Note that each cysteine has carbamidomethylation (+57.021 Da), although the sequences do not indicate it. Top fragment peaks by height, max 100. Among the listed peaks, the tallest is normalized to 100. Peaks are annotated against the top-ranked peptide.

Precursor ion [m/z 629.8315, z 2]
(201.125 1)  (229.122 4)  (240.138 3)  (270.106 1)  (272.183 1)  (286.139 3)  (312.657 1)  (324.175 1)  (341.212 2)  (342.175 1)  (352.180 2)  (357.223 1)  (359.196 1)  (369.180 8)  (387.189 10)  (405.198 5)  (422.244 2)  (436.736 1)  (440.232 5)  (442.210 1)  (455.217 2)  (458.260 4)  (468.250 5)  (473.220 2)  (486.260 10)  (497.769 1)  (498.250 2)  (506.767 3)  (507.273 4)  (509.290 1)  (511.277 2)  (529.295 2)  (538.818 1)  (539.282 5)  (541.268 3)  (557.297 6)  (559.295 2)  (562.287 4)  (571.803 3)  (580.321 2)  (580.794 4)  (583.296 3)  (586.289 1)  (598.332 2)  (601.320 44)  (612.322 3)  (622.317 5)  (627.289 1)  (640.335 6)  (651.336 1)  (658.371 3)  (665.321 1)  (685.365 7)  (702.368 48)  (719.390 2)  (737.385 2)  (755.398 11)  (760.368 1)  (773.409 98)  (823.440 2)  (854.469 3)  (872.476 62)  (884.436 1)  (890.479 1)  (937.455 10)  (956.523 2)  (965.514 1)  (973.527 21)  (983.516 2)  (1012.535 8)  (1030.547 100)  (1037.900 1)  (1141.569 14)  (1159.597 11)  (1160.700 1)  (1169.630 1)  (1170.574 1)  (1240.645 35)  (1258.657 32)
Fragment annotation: y3 +EEK = 405.198, y5 +PV = 601.320, y6 +T = 702.368, y7 +A = 773.409, y8 +V = 872.476, y8 2+ = 436.736, y9 +T = 973.527, y10 +G = 1030.547, y11 +E = 1159.597, b2 +VE = 229.122, b3 +G = 286.139, b4 +T = 387.189, b5 +V = 486.260, b6 +A = 557.297, b8 +TP = 755.398, b9 +V = 854.469, b10 +E = 983.516, y10-H2O = 1012.535, y10-H2O 2+ = 506.767, y10-NH3 2+ = 507.273, y11-H2O = 1141.569, b4-H2O = 369.180, b5-H2O = 468.250, b6-H2O = 539.282, b7-H2O = 640.335, b8-H2O = 737.385, b10-H2O = 965.514, a2 = 201.125, a4 = 359.196, a5 = 458.260, precursor = 1258.657, internal PVEE = 455.217
Peptide call: VEGTVATPVEEK, near certain
PTMs: none
Calculated mass: 1257.6452 Da
Explained intensity: 80%
Cleavages seen: 10 of 11
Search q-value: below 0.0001
Order taken from the database: E11-K12

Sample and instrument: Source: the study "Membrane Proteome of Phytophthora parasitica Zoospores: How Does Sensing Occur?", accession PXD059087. organism=Phytophthora nicotianae. Experimental condition: material: zoospore flagella membrane fraction; time: zoospore stage; medium: V8 liquid medium, then 2% water agar for 7 days, zoospores released in water; extract: membrane-enriched (Mem-PER), SDS-PAGE gel band in-gel tryptic digest. Proteins were cut into peptides with trypsin. Tandem mass spectra were obtained on timsTOF Pro.